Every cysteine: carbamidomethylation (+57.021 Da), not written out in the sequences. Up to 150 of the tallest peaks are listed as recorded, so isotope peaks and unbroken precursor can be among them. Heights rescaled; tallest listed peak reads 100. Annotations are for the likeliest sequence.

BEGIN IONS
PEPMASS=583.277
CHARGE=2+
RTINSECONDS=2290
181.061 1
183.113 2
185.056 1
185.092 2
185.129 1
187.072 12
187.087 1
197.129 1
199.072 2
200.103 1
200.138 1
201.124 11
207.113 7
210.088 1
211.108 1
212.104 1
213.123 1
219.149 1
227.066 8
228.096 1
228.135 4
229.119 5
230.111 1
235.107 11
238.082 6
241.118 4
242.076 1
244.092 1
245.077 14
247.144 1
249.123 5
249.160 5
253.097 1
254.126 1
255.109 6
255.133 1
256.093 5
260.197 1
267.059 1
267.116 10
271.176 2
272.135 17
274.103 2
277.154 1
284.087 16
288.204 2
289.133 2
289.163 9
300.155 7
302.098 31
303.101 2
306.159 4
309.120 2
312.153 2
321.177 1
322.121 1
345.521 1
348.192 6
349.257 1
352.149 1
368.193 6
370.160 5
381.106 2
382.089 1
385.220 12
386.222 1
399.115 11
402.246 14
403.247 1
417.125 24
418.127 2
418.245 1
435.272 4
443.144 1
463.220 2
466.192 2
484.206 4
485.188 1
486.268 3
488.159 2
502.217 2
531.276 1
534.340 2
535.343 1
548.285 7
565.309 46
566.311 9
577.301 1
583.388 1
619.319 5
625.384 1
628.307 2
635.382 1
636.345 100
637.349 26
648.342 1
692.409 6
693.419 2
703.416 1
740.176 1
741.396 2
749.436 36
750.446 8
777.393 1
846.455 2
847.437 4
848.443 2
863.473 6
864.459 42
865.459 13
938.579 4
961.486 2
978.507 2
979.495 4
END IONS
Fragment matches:
mz,ion
185.129,internal IA
187.072,internal GE
200.138,internal LN-CO
201.124,internal DI-CO
207.113,internal AY-CO
227.066,internal ED-H2O
228.135,internal LN
229.119,internal DI
235.107,internal AY
245.077,internal ED
249.160,internal YL-CO
272.135,y2-NH3+
274.103,a3+
277.154,internal YL
284.087,b3-H2O+
289.163,y2+
300.155,internal DIA
302.098,b3+
303.101,b3+ M+1
348.192,internal IAY
385.220,y3-NH3+
386.222,y3-NH3+ M+1
399.115,b4-H2O+
402.246,y3+
403.247,y3+ M+1
417.125,b4+
418.127,b4+ M+1
463.220,internal DIAY
548.285,y4-NH3+
565.309,y4+
566.311,y4+ M+1
619.319,y5-NH3+
636.345,y5+
637.349,y5+ M+1
749.436,y6+
750.446,y6+ M+1
846.455,y7-H2O+
847.437,y7-NH3+
848.443,y7-NH3+ M+1
864.459,y7+
865.459,y7+ M+1
Proposed sequence: DGEDIAYLNR
Certainty: 99%
Monoisotopic mass: 1164.5411 Da
Bonds covered: 6 of 9
From protein: Uncharacterized protein (LMXM_14_1220, E9APW9)
Organism: Leishmania mexicana
Neutral mass: 1164.539 Da
Residues the ladder does not order: D1-E3, N9-R10

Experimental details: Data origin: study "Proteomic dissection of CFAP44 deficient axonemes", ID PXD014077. Sampled organism(s): Leishmania mexicana MHOM/GT/2001/U1103. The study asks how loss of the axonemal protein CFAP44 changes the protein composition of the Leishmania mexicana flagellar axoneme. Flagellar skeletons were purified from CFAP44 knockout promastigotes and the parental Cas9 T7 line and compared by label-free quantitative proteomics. The sample: strain: MHOM/GT/2001/U1103 Cas9 T7; material: flagellar skeletons (axonemes) of promastigotes; genotype: parental (Cas9 T7); extract: detergent- and salt-insoluble flagellar skeleton fraction. Digestion enzyme: trypsin. Fragmentation: HCD; instrument: Q Exactive.